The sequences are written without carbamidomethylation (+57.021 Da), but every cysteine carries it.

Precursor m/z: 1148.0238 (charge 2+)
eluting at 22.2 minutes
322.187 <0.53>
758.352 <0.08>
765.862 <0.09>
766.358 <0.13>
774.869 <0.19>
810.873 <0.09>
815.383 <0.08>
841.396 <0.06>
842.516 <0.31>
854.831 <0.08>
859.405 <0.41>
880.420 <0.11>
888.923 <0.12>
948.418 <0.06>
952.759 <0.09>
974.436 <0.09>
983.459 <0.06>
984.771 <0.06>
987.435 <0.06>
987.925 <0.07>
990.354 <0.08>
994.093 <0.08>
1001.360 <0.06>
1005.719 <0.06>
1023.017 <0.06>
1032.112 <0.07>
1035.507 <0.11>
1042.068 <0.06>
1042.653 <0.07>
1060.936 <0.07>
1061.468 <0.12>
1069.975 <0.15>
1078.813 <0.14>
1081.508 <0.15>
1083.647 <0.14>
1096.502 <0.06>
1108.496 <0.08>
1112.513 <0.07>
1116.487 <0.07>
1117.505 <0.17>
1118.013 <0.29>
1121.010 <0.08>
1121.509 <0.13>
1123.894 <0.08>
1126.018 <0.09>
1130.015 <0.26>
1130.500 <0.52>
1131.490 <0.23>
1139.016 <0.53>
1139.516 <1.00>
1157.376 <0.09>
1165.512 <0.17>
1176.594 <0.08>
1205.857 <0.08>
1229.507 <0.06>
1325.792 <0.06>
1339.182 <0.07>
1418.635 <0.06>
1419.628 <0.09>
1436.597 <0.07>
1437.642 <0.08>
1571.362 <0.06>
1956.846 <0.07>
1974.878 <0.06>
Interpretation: GSGTTDLDFRDRDTPHSDFR
Match confidence: 0.90
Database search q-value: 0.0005
Protein: RNA-binding protein 6 (RBM6, P78332)
Precursor neutral mass: 2294.033 Da
Order not fixed by the main ion series: G1-D6, L7-D8, F9-D11, P15-D18, F19-R20
Fragment assignments: y(2) = 322.187, y(6) = 758.352, y(7) = 859.405, y(8) = 974.436, y(12)++ = 774.869, y(14)++ = 888.923, b(11) = 1165.512, b(18)++ = 987.435, y(7)-H2O = 841.396, y(9)-H2O = 1112.513, y(12)-H2O++ = 765.862, y(12)-NH3++ = 766.358, b(13)-H2O = 1418.635, b(18)-NH3 = 1956.846, parent-H2O++ = 1139.016, parent-NH3++ = 1139.516, b(13)-H2O iso1 = 1419.628

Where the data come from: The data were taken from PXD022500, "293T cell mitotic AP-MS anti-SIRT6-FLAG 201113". The sample was obtained from Homo sapiens. Sample details: strain: HEK293T; material: cells; treatment: paclitaxel (mitotic arrest); time: mitosis; medium: DMEM with 10% fetal bovine serum; extract: anti-FLAG immunoprecipitation, in-gel digest. The proteins underwent trypsin digestion. Setup: Q Exactive HF, HCD.